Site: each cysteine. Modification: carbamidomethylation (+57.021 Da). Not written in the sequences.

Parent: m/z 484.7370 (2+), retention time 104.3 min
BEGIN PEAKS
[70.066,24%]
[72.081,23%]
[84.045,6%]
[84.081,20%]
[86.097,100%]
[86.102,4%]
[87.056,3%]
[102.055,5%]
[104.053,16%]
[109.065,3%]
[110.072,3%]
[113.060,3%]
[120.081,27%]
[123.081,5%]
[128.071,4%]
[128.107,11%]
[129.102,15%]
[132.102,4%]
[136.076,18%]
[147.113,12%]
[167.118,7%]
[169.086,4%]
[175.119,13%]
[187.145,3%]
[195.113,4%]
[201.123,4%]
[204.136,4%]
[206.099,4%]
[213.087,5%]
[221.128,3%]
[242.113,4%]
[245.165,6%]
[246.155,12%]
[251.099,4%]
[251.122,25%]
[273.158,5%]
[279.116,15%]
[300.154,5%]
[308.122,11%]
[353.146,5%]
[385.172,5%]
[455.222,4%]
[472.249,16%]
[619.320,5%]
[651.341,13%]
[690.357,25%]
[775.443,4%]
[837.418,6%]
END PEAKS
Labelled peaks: 175.12 y1; 246.16 y2; 472.25 y4; 619.32 y5; 690.36 y6; 837.42 y7; 279.12 b2; 455.22 y4-NH3; 251.12 a2; 70.07 imm P; 84.05 imm E-H2O; 102.06 imm E; 104.05 imm M; 120.08 imm F
Top candidate: MFAFPEAR
Confidence: confident
Mods: none
Formula: C45H65N11O11S
Precursor mass error: +0.9 ppm
Intensity explained: 38%
Bonds covered: 6 of 7
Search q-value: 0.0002
Observed mass: 967.459 Da

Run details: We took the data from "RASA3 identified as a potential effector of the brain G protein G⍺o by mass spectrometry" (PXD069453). The sample was taken from Mus musculus. Experimental condition: material: whole brain lysate immunoprecipitate; treatment: anti-Gαo IP, GTPγS; dose: 100 µM nucleotide; extract: gel plug in-gel tryptic digest. Digestion of the proteins employed trypsin. Spectra from Q Exactive Plus.